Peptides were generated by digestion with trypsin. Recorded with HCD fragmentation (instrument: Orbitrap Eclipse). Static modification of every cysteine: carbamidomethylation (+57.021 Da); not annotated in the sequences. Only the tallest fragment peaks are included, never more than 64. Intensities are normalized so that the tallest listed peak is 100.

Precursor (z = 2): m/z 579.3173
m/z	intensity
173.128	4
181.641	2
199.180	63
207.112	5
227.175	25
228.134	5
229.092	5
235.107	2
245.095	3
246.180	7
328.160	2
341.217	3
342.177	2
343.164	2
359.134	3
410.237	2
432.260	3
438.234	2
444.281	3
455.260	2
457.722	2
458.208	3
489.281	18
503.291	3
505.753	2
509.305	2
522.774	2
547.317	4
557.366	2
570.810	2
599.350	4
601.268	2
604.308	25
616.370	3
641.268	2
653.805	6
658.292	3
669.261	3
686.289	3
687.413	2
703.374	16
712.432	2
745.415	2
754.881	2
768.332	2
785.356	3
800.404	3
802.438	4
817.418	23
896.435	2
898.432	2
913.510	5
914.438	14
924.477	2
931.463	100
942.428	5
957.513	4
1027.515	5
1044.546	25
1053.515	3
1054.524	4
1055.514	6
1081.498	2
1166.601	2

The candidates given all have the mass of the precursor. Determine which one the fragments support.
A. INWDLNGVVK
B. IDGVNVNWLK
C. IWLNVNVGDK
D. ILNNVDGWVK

ILNNVDGWVK, choice D. b and y ions matched in the spectrum: 4 for A, 3 for B, 2 for C and 12 for D.

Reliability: confident, 99%
Assignments: 931.463 (y8) | 199.180 (a2) | 1044.546 (y9) | 227.175 (b2) | 604.308 (y5) | 817.418 (y7) | 489.281 (y4) | 703.374 (y6) | 914.438 (y8-NH3) | 246.180 (y2) | 1027.515 (y9-NH3) | 228.134 (int(LN)) | 229.092 (int(NN)) | 432.260 (y3) | 341.217 (b3) | 359.134 (int(DGW)) | 522.774 (y9++) | 342.177 (int(LNN)) | 438.234 (b4-NH3) | 328.160 (int(NNV)) | 570.810 (prec-NH3++) | 457.722 (y8-NH3++) | 455.260 (b4)